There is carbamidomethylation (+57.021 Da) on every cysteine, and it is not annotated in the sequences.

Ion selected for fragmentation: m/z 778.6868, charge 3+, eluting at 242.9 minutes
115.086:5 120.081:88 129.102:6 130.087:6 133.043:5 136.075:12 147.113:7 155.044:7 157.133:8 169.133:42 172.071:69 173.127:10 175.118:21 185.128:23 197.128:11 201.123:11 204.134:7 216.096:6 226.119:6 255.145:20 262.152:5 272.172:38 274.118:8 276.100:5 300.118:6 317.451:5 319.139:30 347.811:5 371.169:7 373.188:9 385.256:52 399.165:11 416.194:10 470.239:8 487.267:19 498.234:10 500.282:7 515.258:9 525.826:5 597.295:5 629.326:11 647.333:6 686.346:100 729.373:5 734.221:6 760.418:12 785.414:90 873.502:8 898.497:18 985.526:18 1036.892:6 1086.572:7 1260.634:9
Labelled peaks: 175.118 (y1 +R); 272.172 (y2 +P); 385.256 (y3 +L); 500.282 (y4 +D); 629.326 (y5 +E); 686.346 (y6 +G); 785.414 (y7 +V); 898.497 (y8 +I); 985.526 (y9 +S); 1086.572 (y10 +T); 172.071 (b2 +GN); 319.139 (b3 +F); 416.194 (b4 +P); 515.258 (b5 +V); 255.145 (y2-NH3); 155.044 (b2-NH3); 399.165 (b4-NH3); 498.234 (b5-NH3); 487.267 (a5); 169.133 (int(PV-CO)); 173.127 (int(SI-CO)); 197.128 (int(PV)); 201.123 (int(SI)); 216.096 (int(NT)); 300.118 (int(PDS)); 734.221 (int(PDSCCN)); 120.081 (imm. F); 133.043 (imm. C(cam))
Peptide: GNFPVPDSCCNTSIVGEDLPR
How sure: very high, 99%
Alternative assignments: none found
Mods: only the fixed ones | Molecular formula: C97H152N28O35S2 | Precursor error: -1.3 ppm | Share of listed intensity explained: 80% | Bonds covered: 14 of 20 | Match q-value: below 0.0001 | Source protein: Tetraspanin (TRIADDRAFT_52140, B3RLV9) | Position in protein: 158-178 | Measured neutral mass: 2333.039 Da | Order not fixed by the main ion series: G1-N2, P6-N11
Probably mixed in: IALSDNAIIENSLGK, 2+, precursor 779.43. Ions: 147.113 (y1); 185.128 (b2); 204.134 (y2); 647.333 (y6); 760.418 (y7); 873.502 (y8); 1260.634 (y12)

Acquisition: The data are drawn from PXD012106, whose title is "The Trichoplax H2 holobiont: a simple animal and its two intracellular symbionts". Organism(s): Trichoplax sp. H2. Conditions of this sample: material: whole animals. Protease used: trypsin. Fragment spectra were generated by HCD and measured on Q Exactive.